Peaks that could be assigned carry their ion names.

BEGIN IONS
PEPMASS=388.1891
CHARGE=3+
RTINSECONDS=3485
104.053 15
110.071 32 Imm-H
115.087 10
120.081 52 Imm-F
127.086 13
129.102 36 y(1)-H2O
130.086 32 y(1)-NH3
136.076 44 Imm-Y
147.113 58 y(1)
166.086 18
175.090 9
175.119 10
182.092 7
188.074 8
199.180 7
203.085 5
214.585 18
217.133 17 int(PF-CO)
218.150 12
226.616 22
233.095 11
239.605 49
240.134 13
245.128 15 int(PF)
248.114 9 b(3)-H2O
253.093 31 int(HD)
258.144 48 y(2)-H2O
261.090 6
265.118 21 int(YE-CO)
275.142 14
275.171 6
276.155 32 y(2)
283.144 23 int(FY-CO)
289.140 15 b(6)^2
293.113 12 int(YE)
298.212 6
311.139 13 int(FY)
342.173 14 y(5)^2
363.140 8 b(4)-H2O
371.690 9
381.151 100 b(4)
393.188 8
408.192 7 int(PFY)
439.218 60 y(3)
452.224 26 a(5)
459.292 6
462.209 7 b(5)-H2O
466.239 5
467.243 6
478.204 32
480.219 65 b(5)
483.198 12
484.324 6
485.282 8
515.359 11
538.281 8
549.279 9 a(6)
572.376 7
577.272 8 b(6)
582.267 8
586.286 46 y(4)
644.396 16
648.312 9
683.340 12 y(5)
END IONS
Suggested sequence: GAHDVPFYEK
Posterior probability: 99%
Modifications: none | Chemical formula: C54H75N13O16 | Precursor mass error: -0.0 ppm | Bond coverage: 6 of 9 | Neutral mass: 1161.545 Da | Order not fixed by the main ion series: G1-D4

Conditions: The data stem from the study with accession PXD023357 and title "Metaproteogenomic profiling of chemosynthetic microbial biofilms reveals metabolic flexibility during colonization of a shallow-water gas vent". Sample details: organism: microbial mat metagenome (Epsilon- and Gammaproteobacteria); material: filamentous microbial biofilm; setting: shallow-water marine gas vent, about 3 m depth; extract: total protein, Laemmli buffer and urea, in-gel trypsin digest; method: label-free nanoLC-MS/MS, C18, Q Exactive HF, data-dependent acquisition. The proteins underwent trypsin digestion.